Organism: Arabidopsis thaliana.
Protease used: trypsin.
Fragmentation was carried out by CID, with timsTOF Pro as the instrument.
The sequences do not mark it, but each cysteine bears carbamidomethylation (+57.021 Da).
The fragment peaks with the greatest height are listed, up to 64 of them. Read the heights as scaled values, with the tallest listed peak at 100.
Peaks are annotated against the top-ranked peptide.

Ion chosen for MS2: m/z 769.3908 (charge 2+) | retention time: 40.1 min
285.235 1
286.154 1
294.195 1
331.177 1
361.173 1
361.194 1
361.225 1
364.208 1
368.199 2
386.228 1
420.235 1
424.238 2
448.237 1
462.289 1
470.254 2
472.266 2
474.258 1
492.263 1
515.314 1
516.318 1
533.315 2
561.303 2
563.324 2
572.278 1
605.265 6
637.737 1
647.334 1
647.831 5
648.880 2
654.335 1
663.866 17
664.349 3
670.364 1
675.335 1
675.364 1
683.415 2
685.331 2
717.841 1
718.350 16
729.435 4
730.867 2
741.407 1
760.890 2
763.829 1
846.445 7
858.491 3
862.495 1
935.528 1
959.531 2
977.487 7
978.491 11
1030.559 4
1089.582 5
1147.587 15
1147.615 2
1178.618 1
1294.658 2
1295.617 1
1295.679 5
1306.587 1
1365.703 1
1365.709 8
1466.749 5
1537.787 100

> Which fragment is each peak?
parent at 1537.79, y6 at 718.35, y10 at 1147.59, y8 at 977.49, y7 at 846.45, y5 at 605.27, y11^2+ at 647.83, y13 at 1466.75, b10-18 at 1030.56, a6 at 533.32, b6 at 561.30, parent-17^2+ at 760.89, y11 at 1294.66, y3 at 361.19, y12 at 1365.70

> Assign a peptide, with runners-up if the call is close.
ATAFGLMKIDEEGR
ID confidence: very high

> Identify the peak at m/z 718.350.
Peak m/z 718.350 -> y6: the last 6 residues (IDEEGR), charge 1+.

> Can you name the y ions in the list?
y3, y5, y6, y7, y8, y10, y11, y12 and y13.

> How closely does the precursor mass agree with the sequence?
m/z (calc) = 769.3876; error = +4.2 ppm.